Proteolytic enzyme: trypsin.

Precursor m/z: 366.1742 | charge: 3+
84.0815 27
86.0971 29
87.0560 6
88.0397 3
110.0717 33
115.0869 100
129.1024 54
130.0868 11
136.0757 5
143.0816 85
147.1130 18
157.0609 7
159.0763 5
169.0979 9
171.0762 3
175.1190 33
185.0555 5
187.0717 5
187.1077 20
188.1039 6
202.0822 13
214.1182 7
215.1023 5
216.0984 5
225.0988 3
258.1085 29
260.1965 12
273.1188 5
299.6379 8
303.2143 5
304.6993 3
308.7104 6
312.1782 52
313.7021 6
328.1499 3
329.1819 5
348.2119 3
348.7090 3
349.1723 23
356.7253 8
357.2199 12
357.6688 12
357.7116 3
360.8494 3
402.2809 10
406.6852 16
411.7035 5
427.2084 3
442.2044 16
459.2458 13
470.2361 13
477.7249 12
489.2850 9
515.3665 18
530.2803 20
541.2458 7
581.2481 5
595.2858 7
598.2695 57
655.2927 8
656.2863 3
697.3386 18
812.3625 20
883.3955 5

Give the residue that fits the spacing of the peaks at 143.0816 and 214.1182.
They sit 71.0366 apart, and that matches alanine (A) (residue mass 71.0371).

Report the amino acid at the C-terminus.
It is arginine (R).

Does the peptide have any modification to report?
No reportable modification.

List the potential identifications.
AAAADVGNDHR
Est. probability: 99%

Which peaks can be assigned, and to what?
87.06 [imm(N)], 88.04 [imm(D)], 110.07 [imm(H)], 115.09 [a2], 143.08 [b2], 159.08 [internal AD-CO], 175.12 [y1], 187.07 [internal AD], 187.11 [internal DV-CO], 214.12 [b3], 215.10 [internal DV], 258.11 [internal AAD], 299.64 [y5++], 312.18 [y2], 349.17 [y6++], 406.69 [y7++], 427.21 [y3], 442.20 [y8++], 477.72 [y9++], 541.25 [y4], 581.25 [y5-NH3], 598.27 [y5], 697.34 [y6], 812.36 [y7], 883.40 [y8]

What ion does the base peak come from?
The peak at m/z 115.0869 is the ion a2, which here means the first 2 residues (AA), charge 1+, minus CO.

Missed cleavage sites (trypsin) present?
No missed cleavages.

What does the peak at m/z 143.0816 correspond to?
Peak at m/z 143.0816, assigned b2: the first 2 residues (AA), charge 1+.